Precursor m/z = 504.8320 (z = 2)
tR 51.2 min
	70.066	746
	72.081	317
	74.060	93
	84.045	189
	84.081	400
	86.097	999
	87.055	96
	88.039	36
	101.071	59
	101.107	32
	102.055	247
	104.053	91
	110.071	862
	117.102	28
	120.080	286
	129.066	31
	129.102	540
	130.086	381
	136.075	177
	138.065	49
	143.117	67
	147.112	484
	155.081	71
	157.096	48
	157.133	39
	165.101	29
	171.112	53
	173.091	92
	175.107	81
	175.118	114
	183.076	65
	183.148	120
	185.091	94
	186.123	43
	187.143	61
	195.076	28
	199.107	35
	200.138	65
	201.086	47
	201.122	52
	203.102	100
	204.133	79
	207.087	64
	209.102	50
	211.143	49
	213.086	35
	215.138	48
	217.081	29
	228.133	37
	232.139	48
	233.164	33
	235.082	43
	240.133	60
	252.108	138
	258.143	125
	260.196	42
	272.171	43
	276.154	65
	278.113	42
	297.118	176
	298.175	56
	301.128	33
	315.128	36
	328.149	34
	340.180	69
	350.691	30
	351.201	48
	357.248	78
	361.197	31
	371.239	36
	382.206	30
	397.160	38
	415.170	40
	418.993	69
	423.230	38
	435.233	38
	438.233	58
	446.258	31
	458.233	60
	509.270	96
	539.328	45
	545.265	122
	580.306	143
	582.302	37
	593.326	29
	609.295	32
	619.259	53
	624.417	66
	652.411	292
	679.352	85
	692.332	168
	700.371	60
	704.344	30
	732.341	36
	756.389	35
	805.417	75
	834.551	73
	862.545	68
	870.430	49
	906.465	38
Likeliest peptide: TLRPALPLK
How sure: firm
PTMs: none
Molecular formula: C47H85N13O11
Monoisotopic mass: 1007.6492 Da
Error: +0.3 ppm
Intensity explained: 40%
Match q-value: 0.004
Taxon: Sparus aurata
Precursor neutral mass: 1007.649 Da
Peak assignments: [(86.097, "imm(L/I)"), (70.066, "imm(P)"), (129.102, "y1-H2O"), (147.112, "y1"), (84.081, "imm(K-NH3)"), (130.086, "y1-NH3"), (652.411, "b6"), (74.060, "a1"), (357.248, "y3"), (834.551, "a8"), (862.545, "b8"), (624.417, "a6"), (187.143, "a2"), (215.138, "b2"), (539.328, "b5"), (260.196, "y2"), (371.239, "b3"), (101.107, "imm(K)")]

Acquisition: Organism of origin: Sparus aurata. Sample conditions: material: skin mucus; treatment: hypoxia. Enzymatic digestion was performed using trypsin. The instrument in this experiment was Q Exactive.